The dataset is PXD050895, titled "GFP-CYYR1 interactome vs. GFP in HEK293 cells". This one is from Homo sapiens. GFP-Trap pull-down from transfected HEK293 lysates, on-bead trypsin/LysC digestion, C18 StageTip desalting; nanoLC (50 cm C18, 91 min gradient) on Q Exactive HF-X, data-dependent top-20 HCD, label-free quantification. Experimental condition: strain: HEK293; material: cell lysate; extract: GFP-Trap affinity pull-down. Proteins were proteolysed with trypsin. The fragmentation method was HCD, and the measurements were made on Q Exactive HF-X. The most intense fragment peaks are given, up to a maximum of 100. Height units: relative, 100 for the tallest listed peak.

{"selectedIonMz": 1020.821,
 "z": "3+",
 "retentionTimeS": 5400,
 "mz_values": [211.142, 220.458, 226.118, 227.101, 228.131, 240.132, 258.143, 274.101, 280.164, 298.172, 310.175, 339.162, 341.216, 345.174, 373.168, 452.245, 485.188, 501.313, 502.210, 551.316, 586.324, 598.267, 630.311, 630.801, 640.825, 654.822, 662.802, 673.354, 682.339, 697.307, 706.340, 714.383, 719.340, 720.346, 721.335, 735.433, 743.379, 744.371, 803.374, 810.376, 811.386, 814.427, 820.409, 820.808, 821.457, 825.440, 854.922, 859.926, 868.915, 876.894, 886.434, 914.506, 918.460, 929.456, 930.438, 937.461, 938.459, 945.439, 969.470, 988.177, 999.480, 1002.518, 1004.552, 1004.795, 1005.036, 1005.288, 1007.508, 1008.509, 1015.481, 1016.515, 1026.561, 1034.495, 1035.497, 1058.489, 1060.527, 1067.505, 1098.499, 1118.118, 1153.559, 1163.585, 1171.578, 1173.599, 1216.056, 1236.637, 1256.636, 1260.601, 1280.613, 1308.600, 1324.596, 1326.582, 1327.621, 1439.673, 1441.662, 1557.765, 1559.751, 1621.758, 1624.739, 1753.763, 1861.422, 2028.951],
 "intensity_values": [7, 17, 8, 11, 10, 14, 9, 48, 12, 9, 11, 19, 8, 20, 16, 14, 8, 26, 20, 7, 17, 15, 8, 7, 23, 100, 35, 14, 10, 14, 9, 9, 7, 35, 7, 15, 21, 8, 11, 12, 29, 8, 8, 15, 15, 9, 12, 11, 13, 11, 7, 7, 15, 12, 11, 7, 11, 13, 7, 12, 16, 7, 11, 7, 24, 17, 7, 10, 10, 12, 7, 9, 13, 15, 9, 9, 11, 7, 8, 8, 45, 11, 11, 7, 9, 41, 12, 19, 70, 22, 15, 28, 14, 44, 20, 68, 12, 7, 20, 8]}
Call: SADVEKLADELHMPSLPEMM(+15.99)FGDNVLR
ID confidence: 50%
Alternative assignments: SADVEKLADELHMPSLPEM(+15.99)MFGDNVLR, 45%
The site of the modification is ambiguous.
Taxon: Homo sapiens; Observed mass: 3059.441 Da
Matched peaks for the leading candidate:
211.142  internal LP
227.101  internal PE
240.132  internal EK-H2O
258.143  internal EK
274.101  b3
280.164  internal PSL-H2O
298.172  internal PSL
345.174  a4
373.168  b4
501.313  y4
502.210  b5
630.311  b6
630.801  y11-CH4SO^2+
654.822  b12^2+
662.802  y11^2+
673.354  y6
719.340  y12^2+
720.346  b13^2+
743.379  b7
803.374  b15-H2O^2+
811.386  y14^2+
814.427  b8
820.409  y7
859.926  b16-H2O^2+
868.915  b16^2+
876.894  y15^2+
929.456  b9
945.439  y16^2+
999.480  precursor-CH4SO^3+
1034.495  y9-CH4SO
1058.489  b10
1098.499  y9
1153.559  b11-H2O
1171.578  b11
1216.056  y21^2+
1260.601  y11-CH4SO
1324.596  y11
1439.673  b13
1557.765  y14-CH4SO
1621.758  y14